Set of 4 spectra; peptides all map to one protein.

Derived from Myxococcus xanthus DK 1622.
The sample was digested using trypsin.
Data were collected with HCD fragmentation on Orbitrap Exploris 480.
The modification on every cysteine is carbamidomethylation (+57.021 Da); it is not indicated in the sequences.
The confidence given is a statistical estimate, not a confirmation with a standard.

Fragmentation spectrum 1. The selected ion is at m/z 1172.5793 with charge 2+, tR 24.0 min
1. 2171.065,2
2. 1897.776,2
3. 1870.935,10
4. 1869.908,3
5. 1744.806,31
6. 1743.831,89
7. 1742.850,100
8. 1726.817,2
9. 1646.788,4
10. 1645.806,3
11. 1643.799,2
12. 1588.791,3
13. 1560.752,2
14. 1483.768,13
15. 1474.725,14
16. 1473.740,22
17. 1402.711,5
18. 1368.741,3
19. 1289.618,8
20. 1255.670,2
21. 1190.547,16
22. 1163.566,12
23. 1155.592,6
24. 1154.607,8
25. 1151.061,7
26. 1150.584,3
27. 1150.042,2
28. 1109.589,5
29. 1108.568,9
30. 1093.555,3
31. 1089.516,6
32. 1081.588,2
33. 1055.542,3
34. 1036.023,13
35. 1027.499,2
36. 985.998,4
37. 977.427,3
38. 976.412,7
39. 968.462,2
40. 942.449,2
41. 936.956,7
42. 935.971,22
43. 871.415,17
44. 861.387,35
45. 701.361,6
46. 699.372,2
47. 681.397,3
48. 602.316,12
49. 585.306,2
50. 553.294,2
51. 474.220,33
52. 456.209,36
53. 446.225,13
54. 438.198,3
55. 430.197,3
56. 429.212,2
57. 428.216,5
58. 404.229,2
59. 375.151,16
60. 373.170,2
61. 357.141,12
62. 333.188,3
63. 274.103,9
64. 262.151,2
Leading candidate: TGDTVKPGDALVTLDCPEAAASR
ID confidence: 0.99
Marked peaks:
1. 2171.065,2 [unknown]
2. 1897.776,2 [unknown]
3. 1870.935,10 [y18]
4. 1869.908,3 [b18]
5. 1744.806,31 [unknown]
6. 1743.831,89 [unknown]
7. 1742.850,100 [y17]
8. 1726.817,2 [unknown]
9. 1646.788,4 [unknown]
10. 1645.806,3 [y16]
11. 1643.799,2 [b16]
12. 1588.791,3 [y15]
13. 1560.752,2 [unknown]
14. 1483.768,13 [b15]
15. 1474.725,14 [unknown]
16. 1473.740,22 [y14]
17. 1402.711,5 [y13]
18. 1368.741,3 [b14]
19. 1289.618,8 [y12]
20. 1255.670,2 [b13]
21. 1190.547,16 [y11]
22. 1163.566,12 [prec-H2O++]
23. 1155.592,6 [unknown]
24. 1154.607,8 [b12]
25. 1151.061,7 [unknown]
26. 1150.584,3 [unknown]
27. 1150.042,2 [unknown]
28. 1109.589,5 [unknown]
29. 1108.568,9 [unknown]
30. 1093.555,3 [y21++]
31. 1089.516,6 [y10]
32. 1081.588,2 [unknown]
33. 1055.542,3 [b11]
34. 1036.023,13 [y20++]
35. 1027.499,2 [y20-NH3++]
36. 985.998,4 [unknown]
37. 977.427,3 [unknown]
38. 976.412,7 [y9]
39. 968.462,2 [unknown]
40. 942.449,2 [b10]
41. 936.956,7 [unknown]
42. 935.971,22 [y18++]
43. 871.415,17 [b9]
44. 861.387,35 [y8]
45. 701.361,6 [y7]
46. 699.372,2 [b7]
47. 681.397,3 [unknown]
48. 602.316,12 [b6]
49. 585.306,2 [unknown]
50. 553.294,2 [unknown]
51. 474.220,33 [b5]
52. 456.209,36 [b5-H2O]
53. 446.225,13 [a5]
54. 438.198,3 [unknown]
55. 430.197,3 [unknown]
56. 429.212,2 [unknown]
57. 428.216,5 [unknown]
58. 404.229,2 [y4]
59. 375.151,16 [b4]
60. 373.170,2 [internal GDTV]
61. 357.141,12 [b4-H2O]
62. 333.188,3 [y3]
63. 274.103,9 [b3]
64. 262.151,2 [y2]

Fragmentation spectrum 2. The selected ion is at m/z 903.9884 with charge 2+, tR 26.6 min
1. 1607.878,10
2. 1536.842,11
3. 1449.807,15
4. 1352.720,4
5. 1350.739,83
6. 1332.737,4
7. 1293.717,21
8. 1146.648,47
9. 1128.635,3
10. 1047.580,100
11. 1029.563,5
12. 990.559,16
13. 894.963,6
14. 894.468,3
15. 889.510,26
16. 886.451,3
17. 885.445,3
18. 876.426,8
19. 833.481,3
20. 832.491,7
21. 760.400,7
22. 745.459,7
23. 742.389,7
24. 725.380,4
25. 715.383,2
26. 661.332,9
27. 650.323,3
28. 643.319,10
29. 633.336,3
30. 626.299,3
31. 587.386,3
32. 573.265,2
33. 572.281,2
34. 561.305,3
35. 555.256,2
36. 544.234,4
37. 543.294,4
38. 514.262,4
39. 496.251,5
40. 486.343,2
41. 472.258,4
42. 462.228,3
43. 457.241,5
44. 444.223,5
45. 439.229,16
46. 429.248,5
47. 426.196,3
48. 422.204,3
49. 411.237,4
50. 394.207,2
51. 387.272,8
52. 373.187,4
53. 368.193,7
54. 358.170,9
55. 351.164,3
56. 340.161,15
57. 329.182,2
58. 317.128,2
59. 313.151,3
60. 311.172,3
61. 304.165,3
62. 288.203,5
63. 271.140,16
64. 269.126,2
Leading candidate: AQASVGFVGTGSGTTVVLR
ID confidence: 0.99
Marked peaks:
1. 1607.878,10 [y17]
2. 1536.842,11 [y16]
3. 1449.807,15 [y15]
4. 1352.720,4 [unknown]
5. 1350.739,83 [y14]
6. 1332.737,4 [y14-H2O]
7. 1293.717,21 [y13]
8. 1146.648,47 [y12]
9. 1128.635,3 [y12-H2O]
10. 1047.580,100 [y11]
11. 1029.563,5 [y11-H2O]
12. 990.559,16 [y10]
13. 894.963,6 [unknown]
14. 894.468,3 [unknown]
15. 889.510,26 [y9]
16. 886.451,3 [unknown]
17. 885.445,3 [unknown]
18. 876.426,8 [unknown]
19. 833.481,3 [unknown]
20. 832.491,7 [y8]
21. 760.400,7 [b8]
22. 745.459,7 [y7]
23. 742.389,7 [b8-H2O]
24. 725.380,4 [unknown]
25. 715.383,2 [unknown]
26. 661.332,9 [b7]
27. 650.323,3 [unknown]
28. 643.319,10 [b7-H2O]
29. 633.336,3 [a7]
30. 626.299,3 [unknown]
31. 587.386,3 [y5]
32. 573.265,2 [unknown]
33. 572.281,2 [unknown]
34. 561.305,3 [unknown]
35. 555.256,2 [unknown]
36. 544.234,4 [unknown]
37. 543.294,4 [unknown]
38. 514.262,4 [b6]
39. 496.251,5 [b6-H2O]
40. 486.343,2 [y4]
41. 472.258,4 [unknown]
42. 462.228,3 [unknown]
43. 457.241,5 [b5]
44. 444.223,5 [unknown]
45. 439.229,16 [b5-H2O]
46. 429.248,5 [a5]
47. 426.196,3 [unknown]
48. 422.204,3 [unknown]
49. 411.237,4 [unknown]
50. 394.207,2 [unknown]
51. 387.272,8 [y3]
52. 373.187,4 [unknown]
53. 368.193,7 [unknown]
54. 358.170,9 [b4]
55. 351.164,3 [unknown]
56. 340.161,15 [b4-H2O]
57. 329.182,2 [unknown]
58. 317.128,2 [unknown]
59. 313.151,3 [unknown]
60. 311.172,3 [unknown]
61. 304.165,3 [internal VGF]
62. 288.203,5 [y2]
63. 271.140,16 [b3]
64. 269.126,2 [unknown]

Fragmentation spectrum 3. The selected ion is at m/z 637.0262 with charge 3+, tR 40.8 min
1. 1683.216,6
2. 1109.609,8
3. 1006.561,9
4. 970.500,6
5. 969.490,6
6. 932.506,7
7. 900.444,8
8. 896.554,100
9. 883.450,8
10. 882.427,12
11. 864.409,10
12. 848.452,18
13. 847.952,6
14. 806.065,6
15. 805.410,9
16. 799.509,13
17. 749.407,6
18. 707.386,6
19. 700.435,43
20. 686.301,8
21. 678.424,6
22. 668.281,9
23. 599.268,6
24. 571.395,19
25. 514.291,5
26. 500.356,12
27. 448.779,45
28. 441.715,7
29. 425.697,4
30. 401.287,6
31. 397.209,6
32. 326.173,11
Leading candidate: IDSPDASLTLPVEAVLLR
ID confidence: 0.99
Marked peaks:
1. 1683.216,6 [unknown]
2. 1109.609,8 [unknown]
3. 1006.561,9 [unknown]
4. 970.500,6 [unknown]
5. 969.490,6 [unknown]
6. 932.506,7 [unknown]
7. 900.444,8 [b9]
8. 896.554,100 [y8]
9. 883.450,8 [unknown]
10. 882.427,12 [b9-H2O]
11. 864.409,10 [unknown]
12. 848.452,18 [unknown]
13. 847.952,6 [unknown]
14. 806.065,6 [unknown]
15. 805.410,9 [unknown]
16. 799.509,13 [y7]
17. 749.407,6 [unknown]
18. 707.386,6 [unknown]
19. 700.435,43 [y6]
20. 686.301,8 [b7]
21. 678.424,6 [unknown]
22. 668.281,9 [b7-H2O]
23. 599.268,6 [b6]
24. 571.395,19 [y5]
25. 514.291,5 [unknown]
26. 500.356,12 [y4]
27. 448.779,45 [y8++]
28. 441.715,7 [unknown]
29. 425.697,4 [unknown]
30. 401.287,6 [y3]
31. 397.209,6 [internal PVEA]
32. 326.173,11 [internal PVE]

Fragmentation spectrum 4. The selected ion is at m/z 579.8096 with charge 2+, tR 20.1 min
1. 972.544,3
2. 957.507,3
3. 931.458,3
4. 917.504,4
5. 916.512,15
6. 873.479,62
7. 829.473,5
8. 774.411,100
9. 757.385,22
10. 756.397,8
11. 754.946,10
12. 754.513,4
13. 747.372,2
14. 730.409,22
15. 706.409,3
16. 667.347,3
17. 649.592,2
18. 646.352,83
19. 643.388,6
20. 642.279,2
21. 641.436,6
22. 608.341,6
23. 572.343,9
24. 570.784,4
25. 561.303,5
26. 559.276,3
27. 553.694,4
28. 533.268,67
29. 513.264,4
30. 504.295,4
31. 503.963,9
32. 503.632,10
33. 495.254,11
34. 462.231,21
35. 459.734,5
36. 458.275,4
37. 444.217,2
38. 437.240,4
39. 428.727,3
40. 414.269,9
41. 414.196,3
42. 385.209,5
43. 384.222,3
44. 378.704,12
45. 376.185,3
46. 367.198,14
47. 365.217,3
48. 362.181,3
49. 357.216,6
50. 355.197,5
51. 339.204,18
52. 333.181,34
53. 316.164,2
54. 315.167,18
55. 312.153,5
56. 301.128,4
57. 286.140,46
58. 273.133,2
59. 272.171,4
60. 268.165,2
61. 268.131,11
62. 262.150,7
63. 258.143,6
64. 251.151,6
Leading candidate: EGVVQLAEASR
ID confidence: 0.99
Marked peaks:
1. 972.544,3 [y9]
2. 957.507,3 [unknown]
3. 931.458,3 [unknown]
4. 917.504,4 [unknown]
5. 916.512,15 [unknown]
6. 873.479,62 [y8]
7. 829.473,5 [unknown]
8. 774.411,100 [y7]
9. 757.385,22 [y7-NH3]
10. 756.397,8 [y7-H2O]
11. 754.946,10 [unknown]
12. 754.513,4 [unknown]
13. 747.372,2 [unknown]
14. 730.409,22 [unknown]
15. 706.409,3 [unknown]
16. 667.347,3 [unknown]
17. 649.592,2 [unknown]
18. 646.352,83 [y6]
19. 643.388,6 [unknown]
20. 642.279,2 [unknown]
21. 641.436,6 [unknown]
22. 608.341,6 [b6-H2O]
23. 572.343,9 [unknown]
24. 570.784,4 [unknown]
25. 561.303,5 [unknown]
26. 559.276,3 [unknown]
27. 553.694,4 [unknown]
28. 533.268,67 [y5]
29. 513.264,4 [b5]
30. 504.295,4 [unknown]
31. 503.963,9 [unknown]
32. 503.632,10 [unknown]
33. 495.254,11 [b5-H2O]
34. 462.231,21 [y4]
35. 459.734,5 [unknown]
36. 458.275,4 [unknown]
37. 444.217,2 [y4-H2O]
38. 437.240,4 [y8++]
39. 428.727,3 [y8-NH3++]
40. 414.269,9 [unknown]
41. 414.196,3 [unknown]
42. 385.209,5 [b4]
43. 384.222,3 [internal GVVQ]
44. 378.704,12 [y7-H2O++]
45. 376.185,3 [unknown]
46. 367.198,14 [b4-H2O]
47. 365.217,3 [unknown]
48. 362.181,3 [unknown]
49. 357.216,6 [a4]
50. 355.197,5 [unknown]
51. 339.204,18 [unknown]
52. 333.181,34 [unknown]
53. 316.164,2 [y3-NH3]
54. 315.167,18 [y6-NH3++]
55. 312.153,5 [unknown]
56. 301.128,4 [unknown]
57. 286.140,46 [b3]
58. 273.133,2 [unknown]
59. 272.171,4 [unknown]
60. 268.165,2 [unknown]
61. 268.131,11 [b3-H2O]
62. 262.150,7 [y2]
63. 258.143,6 [a3]
64. 251.151,6 [unknown]

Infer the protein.
Cobalt-zinc-cadmium resistance protein (MXAN_7438, Q1CVN0).

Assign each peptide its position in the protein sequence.
EGVVQLAEASR (36-46), TGDTVKPGDALVTLDCPEAAASR (94-116), AQASVGFVGTGSGTTVVLR (167-185), IDSPDASLTLPVEAVLLR (291-308).

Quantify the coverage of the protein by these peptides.
Residue count: 71 covered of 367 total (19%).